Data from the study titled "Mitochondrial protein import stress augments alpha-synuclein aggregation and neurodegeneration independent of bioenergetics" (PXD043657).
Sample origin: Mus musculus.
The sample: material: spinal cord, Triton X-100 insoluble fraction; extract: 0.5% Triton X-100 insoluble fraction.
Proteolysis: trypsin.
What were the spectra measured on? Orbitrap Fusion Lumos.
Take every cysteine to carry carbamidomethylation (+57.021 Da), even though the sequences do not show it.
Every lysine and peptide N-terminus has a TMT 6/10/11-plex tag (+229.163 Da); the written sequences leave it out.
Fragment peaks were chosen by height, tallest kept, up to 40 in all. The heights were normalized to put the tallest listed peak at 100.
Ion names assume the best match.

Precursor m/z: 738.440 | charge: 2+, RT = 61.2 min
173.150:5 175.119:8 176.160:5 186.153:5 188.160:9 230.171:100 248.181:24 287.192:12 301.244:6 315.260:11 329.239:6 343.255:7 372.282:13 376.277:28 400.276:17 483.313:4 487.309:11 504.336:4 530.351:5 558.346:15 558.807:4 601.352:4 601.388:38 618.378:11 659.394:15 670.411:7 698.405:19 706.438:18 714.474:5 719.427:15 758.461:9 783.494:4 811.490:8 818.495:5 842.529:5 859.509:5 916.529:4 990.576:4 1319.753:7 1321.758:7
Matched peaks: {"376.277": "y1 +K", "504.336": "y2 +Q", "601.388": "y3 +P", "714.474": "y4 +I", "842.529": "y5 +Q", "343.255": "b1 +L", "400.276": "b2 +G", "487.309": "y2-NH3", "483.313": "b3-CH4SO", "698.405": "b5-CH4SO", "811.490": "b6-CH4SO", "315.260": "a1", "372.282": "a2", "706.438": "parent-CH4SO 2+", "230.171": "cleaved tag"}
Peptide candidates:
#1 LGM(+15.99)SQIPQK 0.99
Elemental formula: C59[13C]8H116N14[15N]2O18S; Theoretical neutral mass: 1474.8583 Da; Matched intensity: 59%; Protein match: Utrophin (Utrn, E9Q6R7); Organism: Mus musculus; Neutral mass: 1474.865 Da; Residues whose order the peaks leave open: M3-S4
Apparently also in the isolation window: GLSATVTGGQK [z=2] - b4 558.346, y4 618.378, b5 659.394, y5 719.427, b6 758.461, y6 818.495, b7 859.509, b8 916.529, y8 990.576